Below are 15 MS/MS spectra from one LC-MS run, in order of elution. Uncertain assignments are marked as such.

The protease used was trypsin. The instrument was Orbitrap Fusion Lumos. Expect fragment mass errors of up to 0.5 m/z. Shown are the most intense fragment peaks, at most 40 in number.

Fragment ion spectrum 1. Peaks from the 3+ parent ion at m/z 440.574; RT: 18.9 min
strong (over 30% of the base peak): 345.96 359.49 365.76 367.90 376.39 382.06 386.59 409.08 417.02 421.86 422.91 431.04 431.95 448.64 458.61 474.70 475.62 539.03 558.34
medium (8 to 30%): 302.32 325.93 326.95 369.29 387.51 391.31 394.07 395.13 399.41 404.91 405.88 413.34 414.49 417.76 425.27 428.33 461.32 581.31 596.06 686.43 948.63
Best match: ADGKPVH(cam)PGGVTK
Confidence in the match: highly likely, 85%
Other possibilities: another sequence or form, less likely, 15%
Fragment assignments: 558.34 [y(6)], 474.70 [y(9)++], 417.02 [y(12)+++], 539.03 [y(10)++], 458.61 [b(9)++], 382.06 [b(7)++], 461.32 [y(5)], 948.63 [y(9)]

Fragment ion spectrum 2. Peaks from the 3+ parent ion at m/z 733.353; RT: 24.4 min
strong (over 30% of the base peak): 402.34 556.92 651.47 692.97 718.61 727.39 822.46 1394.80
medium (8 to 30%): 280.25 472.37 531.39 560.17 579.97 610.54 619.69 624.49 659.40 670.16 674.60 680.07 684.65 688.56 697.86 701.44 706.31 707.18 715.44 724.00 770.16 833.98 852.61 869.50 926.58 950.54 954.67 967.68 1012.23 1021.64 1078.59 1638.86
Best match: MRRDEDTTNQQYQALTAR as its M+1 isotope
Confidence in the match: almost certain, 99%
Other possibilities: none
Fragment assignments: 727.39 [precursor-H2O+++], 402.34 [b(6)++], 1394.80 [y(12)], 822.46 [y(7)], 651.47 [b(16)+++], 688.56 [b(11)++], 659.40 [y(6)], 950.54 [y(8)], 833.98 [b(13)++], 624.49 [b(10)++], 531.39 [y(5)], 697.86 [y(12)++], 869.50 [b(14)++], 770.16 [b(12)++], 1078.59 [y(9)], 1012.23 [b(17)++], 1638.86 [y(14)], 967.68 [b(16)-H2O++], 560.17 [b(9)++], 280.25 [b(4)++], 579.97 [b(14)+++]

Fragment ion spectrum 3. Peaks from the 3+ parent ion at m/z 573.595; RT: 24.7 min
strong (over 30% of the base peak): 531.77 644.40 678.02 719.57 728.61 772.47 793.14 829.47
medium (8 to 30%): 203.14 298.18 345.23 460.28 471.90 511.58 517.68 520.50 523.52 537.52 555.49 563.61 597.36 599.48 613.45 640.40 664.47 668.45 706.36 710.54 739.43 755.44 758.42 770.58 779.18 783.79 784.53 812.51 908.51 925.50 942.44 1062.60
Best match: TRLPEAAGEHYETED as its M+1 isotope
Confidence in the match: almost certain, 99%
Other possibilities: none
Fragment assignments: 719.57 [b(13)-H2O++], 678.02 [b(12)++], 728.61 [b(13)++], 793.14 [b(14)++], 531.77 [b(10)++], 613.45 [b(11)++], 925.50 [b(9)], 668.45 [b(6)], 597.36 [b(5)], 1062.60 [b(10)], 739.43 [b(7)], 640.40 [a(6)], 908.51 [b(9)-NH3]

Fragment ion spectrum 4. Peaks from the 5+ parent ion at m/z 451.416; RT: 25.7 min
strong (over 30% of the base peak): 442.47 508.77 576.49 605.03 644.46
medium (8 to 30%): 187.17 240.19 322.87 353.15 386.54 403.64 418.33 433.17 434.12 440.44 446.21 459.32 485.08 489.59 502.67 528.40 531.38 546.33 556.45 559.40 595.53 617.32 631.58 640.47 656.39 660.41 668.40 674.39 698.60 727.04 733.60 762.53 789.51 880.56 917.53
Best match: TLSEDALADEPH(cam)SADGKFHR
Confidence in the match: less likely, 35%
Other possibilities: TLSEDALAD(cam)EPHSADGKFHR, less likely, 10%; TLSEDALADEPHSAD(cam)GKFHR, less likely, 10%; another sequence or form, about even, 45%
Same sequence; the site is what is uncertain.
Fragment assignments for the first candidate: 644.46 [y(5)], 605.03 [y(10)++], 508.77 [y(13)+++], 322.87 [y(5)++], 459.32 [y(3)], 762.53 [y(13)++], 727.04 [y(12)++], 556.45 [y(9)++], 917.53 [y(8)], 187.17 [a(2)], 546.33 [b(5)], 485.08 [y(12)+++], 528.40 [b(5)-H2O], 617.32 [b(6)]

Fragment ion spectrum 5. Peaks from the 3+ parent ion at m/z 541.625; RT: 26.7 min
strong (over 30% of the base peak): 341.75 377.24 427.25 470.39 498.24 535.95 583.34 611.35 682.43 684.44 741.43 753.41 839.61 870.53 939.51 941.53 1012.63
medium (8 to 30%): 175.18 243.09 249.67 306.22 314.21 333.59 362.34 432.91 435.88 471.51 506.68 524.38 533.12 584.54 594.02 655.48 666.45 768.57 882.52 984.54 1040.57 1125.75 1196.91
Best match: none found

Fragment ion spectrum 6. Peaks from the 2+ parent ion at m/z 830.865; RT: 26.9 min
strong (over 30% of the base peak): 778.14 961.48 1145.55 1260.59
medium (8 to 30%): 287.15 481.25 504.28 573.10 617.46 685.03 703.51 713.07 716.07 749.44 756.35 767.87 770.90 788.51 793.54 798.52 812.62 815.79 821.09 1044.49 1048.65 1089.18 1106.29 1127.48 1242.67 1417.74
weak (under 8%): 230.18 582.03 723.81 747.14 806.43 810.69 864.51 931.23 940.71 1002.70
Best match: DNGIDPSPAQETMER as its M+1 isotope
Confidence in the match: highly likely, 95%
Other possibilities: none
Fragment assignments: 1145.55 [y(10)], 1260.59 [y(11)], 961.48 [y(8)], 716.07 [y(13)++], 1048.65 [y(9)], 793.54 [y(6)], 287.15 [b(3)], 481.25 [y(8)++], 1127.48 [y(10)-H2O], 1242.67 [y(11)-H2O], 230.18 [b(2)], 864.51 [y(7)]

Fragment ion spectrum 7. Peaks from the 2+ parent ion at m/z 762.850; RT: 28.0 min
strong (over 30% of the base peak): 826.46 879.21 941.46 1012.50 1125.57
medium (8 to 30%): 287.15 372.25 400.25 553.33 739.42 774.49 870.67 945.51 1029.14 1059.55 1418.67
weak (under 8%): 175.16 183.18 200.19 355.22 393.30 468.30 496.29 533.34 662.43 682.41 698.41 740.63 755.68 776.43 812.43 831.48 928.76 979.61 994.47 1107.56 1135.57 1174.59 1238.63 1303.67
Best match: N(deam)GNIIADSGEGYASR
Confidence in the match: highly likely, 90%
Other possibilities: NGN(deam)IIADSGEGYASR, less likely, 5%
Same sequence; the site is what is uncertain.
Fragment assignments for the first candidate: 1012.50 [y(10)], 1125.57 [y(11)], 941.46 [y(9)], 826.46 [y(8)], 287.15 [b(3)], 400.25 [b(4)], 739.42 [y(7)], 372.25 [a(4)], 553.33 [y(5)], 1238.63 [y(12)], 994.47 [y(10)-H2O], 1174.59 [b(12)-H2O], 1107.56 [y(11)-H2O], 175.16 [y(1)]

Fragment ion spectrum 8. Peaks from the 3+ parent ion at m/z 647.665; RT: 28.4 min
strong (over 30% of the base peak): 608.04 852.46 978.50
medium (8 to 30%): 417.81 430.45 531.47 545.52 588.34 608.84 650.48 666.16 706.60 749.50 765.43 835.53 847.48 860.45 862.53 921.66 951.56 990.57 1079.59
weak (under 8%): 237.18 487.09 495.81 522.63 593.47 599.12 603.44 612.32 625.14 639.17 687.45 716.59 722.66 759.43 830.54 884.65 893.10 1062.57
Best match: (cam)-RKDYELQVSDGYVVGR
Confidence in the match: less likely, 30%
Other possibilities: RKD(cam)YELQVSDGYVVGR, less likely, 20%; RKDYE(cam)LQVSDGYVVGR, less likely, 15%; RK(cam)DYELQVSDGYVVGR, less likely, 5%; another sequence or form, less likely, 30%
Same sequence; the site is what is uncertain.
Fragment assignments for the first candidate: 852.46 [y(8)], 951.56 [y(9)], 765.43 [y(7)], 862.53 [b(6)], 650.48 [y(6)], 749.50 [b(5)], 1079.59 [y(10)], 990.57 [b(7)], 545.52 [b(8)++], 430.45 [y(4)], 417.81 [y(8)-H2O++], 531.47 [y(10)-H2O++], 666.16 [b(11)-H2O++], 495.81 [b(7)++], 593.47 [y(5)], 1062.57 [y(10)-NH3], 603.44 [b(4)-NH3]

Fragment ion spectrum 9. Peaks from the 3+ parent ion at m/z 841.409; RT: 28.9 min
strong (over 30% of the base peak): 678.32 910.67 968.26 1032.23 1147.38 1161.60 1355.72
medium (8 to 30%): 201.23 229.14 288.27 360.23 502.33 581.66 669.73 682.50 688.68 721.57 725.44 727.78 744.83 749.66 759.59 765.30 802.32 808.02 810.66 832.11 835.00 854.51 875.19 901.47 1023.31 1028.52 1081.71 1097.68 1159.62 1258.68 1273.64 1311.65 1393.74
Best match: VEMVKDAETGETVTLEVDDERR as its M+1 isotope
Confidence in the match: highly likely, 90%
Other possibilities: none
Fragment assignments: 968.26 [y(17)++], 1032.23 [y(18)++], 910.67 [y(16)++], 1147.38 [y(20)++], 229.14 [b(2)], 810.66 [y(14)++], 1081.71 [y(19)++], 688.68 [y(18)+++], 875.19 [y(15)++], 765.30 [y(20)+++], 360.23 [b(3)], 721.57 [y(19)+++], 802.32 [b(15)++ or y(21)-H2O+++], 201.23 [a(2)], 502.33 [b(9)++], 901.47 [y(7)-NH3 or y(16)-H2O++], 288.27 [y(4)++]

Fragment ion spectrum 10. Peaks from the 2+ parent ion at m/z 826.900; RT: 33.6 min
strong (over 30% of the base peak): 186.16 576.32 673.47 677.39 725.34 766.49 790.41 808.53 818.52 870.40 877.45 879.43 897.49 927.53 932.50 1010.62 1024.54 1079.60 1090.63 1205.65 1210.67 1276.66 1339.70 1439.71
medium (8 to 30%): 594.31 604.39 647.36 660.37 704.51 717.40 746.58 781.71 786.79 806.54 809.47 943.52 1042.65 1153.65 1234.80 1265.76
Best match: NVYADYPLIGD(cam)AER
Confidence in the match: about even, 40%
Other possibilities: NVYADYPLIGDAE(cam)R, less likely, 35%; another sequence or form, less likely, 25%
Same sequence; the site is what is uncertain.
Fragment assignments for the first candidate: 927.53 [y(8)], 1439.71 [y(12)], 1276.66 [y(11)], 1205.65 [y(10)], 1090.63 [y(9)], 186.16 [a(2)], 594.31 [y(10)-H2O++], 604.39 [y(5)], 717.40 [y(6)]

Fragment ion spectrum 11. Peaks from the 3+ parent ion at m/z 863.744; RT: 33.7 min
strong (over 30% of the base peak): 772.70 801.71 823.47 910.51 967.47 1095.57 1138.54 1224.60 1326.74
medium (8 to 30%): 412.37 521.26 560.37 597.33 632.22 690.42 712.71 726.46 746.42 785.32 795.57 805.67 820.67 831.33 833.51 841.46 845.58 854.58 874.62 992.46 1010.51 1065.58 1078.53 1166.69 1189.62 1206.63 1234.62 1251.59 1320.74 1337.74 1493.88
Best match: FDEEVDKFQILEQGSPEYGTTR as its M+1 isotope
Confidence in the match: almost certain, 99%
Other possibilities: none
Fragment assignments: 823.47 [y(7)], 967.47 [y(9)], 1095.57 [y(10)], 1224.60 [y(11)], 1138.54 [b(9)], 910.51 [y(8)], 854.58 [y(15)-H2O++], 1251.59 [b(10)], 1337.74 [y(12)], 597.33 [y(5)], 992.46 [b(8)-H2O], 412.37 [y(7)++], 726.46 [y(6)], 1206.63 [y(11)-H2O], 521.26 [b(4)], 1010.51 [b(8)], 874.62 [b(15)-H2O++], 1493.88 [b(12)], 690.42 [y(18)+++], 1234.62 [b(10)-NH3]

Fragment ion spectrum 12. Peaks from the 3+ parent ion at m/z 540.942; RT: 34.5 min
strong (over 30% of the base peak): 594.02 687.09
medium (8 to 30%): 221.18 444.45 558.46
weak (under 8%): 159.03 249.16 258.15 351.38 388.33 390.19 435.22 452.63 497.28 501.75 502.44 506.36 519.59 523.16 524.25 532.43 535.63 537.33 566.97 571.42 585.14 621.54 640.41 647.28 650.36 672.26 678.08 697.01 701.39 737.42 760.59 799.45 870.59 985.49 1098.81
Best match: TFWALDADLAE(cam)RR
Confidence in the match: more likely than not, 65%
Other possibilities: another sequence or form, less likely, 35%
Fragment assignments: 687.09 [y(11)++], 594.02 [y(10)++], 558.46 [y(9)++], 221.18 [a(2)], 444.45 [y(7)++], 501.75 [y(8)++], 351.38 [y(5)++], 159.03 [immonium W], 760.59 [y(12)++], 249.16 [b(2)], 701.39 [y(5)], 678.08 [y(11)-H2O++], 985.49 [y(8)-NH3]

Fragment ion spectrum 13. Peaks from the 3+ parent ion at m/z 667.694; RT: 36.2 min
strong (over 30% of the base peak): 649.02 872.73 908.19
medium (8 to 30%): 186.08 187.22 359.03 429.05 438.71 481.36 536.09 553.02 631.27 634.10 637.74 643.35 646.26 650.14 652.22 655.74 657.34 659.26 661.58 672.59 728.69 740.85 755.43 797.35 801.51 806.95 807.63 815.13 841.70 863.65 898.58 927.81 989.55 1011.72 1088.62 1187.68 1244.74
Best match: GKADGDLVSELLREEIQK as its M+1 isotope
Confidence in the match: almost certain, 99%
Other possibilities: none
Fragment assignments: 908.19 [y(16)++], 872.73 [y(15)++], 815.13 [y(14)++], 657.34 [b(7)], 806.95 [b(15)++], 863.65 [b(16)++ or y(15)-H2O++], 1244.74 [y(10)], 186.08 [b(2)], 898.58 [y(7)-NH3], 429.05 [b(5)], 927.81 [b(17)++], 672.59 [y(11)++], 646.26 [y(5)], 661.58 [precursor-H2O+++]

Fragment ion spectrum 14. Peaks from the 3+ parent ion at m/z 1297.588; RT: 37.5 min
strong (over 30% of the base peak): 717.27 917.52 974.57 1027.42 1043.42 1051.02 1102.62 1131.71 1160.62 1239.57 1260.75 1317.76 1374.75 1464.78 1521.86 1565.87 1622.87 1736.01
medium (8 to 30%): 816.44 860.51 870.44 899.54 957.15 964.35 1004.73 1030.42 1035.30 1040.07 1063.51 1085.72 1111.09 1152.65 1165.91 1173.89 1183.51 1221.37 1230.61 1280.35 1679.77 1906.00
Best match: ADLDTEDTGSYAGPDDAQYGILTFGSQQGTVE(cam)EAVGR
Confidence in the match: less likely, 20%
Other possibilities: ADLDTEDTGSYAGPDDAQYGILTFGSQQGTVEE(cam)AVGR, less likely, 20%; another sequence or form, about even, 60%
Same sequence; the site is what is uncertain.
Fragment assignments for the first candidate: 1317.76 [y(12)], 1374.75 [y(13)], 1521.86 [y(14)], 917.52 [y(8)], 974.57 [y(9)], 1622.87 [y(15)], 1102.62 [y(10)], 1736.01 [y(16)], 717.27 [y(6)], 1239.57 [b(12)], 899.54 [y(8)-H2O], 1035.30 [y(19)++], 1906.00 [y(18)], 816.44 [y(7)], 1230.61 [y(11)]

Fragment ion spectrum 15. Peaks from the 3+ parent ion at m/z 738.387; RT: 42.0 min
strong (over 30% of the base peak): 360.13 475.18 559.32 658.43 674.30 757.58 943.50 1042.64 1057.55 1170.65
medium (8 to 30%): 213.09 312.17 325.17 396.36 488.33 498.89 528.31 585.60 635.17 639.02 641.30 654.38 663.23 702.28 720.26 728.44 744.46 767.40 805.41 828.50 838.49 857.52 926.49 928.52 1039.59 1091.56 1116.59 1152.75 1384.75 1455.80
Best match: LLDGELSEAEIVDAVVANAQR as its M+1 isotope
Confidence in the match: almost certain, 99%
Other possibilities: none
Fragment assignments: 658.43 [y(6)], 1057.55 [b(10)], 943.50 [y(9)], 559.32 [y(5)], 757.58 [y(7)], 1170.65 [b(11)], 1042.64 [y(10)], 828.50 [y(8)], 488.33 [y(4)], 928.52 [b(9)], 728.44 [b(7)], 641.30 [b(6) or y(6)-NH3], 528.31 [b(5)], 857.52 [b(8)], 1455.80 [b(14)], 926.49 [y(9)-NH3], 1384.75 [b(13)], 1039.59 [b(10)-H2O]